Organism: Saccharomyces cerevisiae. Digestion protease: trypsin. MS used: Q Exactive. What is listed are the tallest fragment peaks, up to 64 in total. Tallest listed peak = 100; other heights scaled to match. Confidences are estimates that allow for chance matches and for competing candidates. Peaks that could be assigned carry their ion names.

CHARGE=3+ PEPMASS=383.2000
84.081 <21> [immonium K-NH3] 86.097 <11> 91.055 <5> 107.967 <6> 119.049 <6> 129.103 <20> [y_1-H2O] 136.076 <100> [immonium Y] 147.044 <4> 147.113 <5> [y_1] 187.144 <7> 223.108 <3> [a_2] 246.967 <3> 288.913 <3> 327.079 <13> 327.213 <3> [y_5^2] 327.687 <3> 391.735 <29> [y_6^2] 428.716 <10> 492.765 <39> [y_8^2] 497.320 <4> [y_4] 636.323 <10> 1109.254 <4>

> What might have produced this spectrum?
YSDERPRPK
Probability: 0.99

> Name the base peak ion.
The ion immonium Y accounts for m/z 136.076: the immonium ion of tyrosine.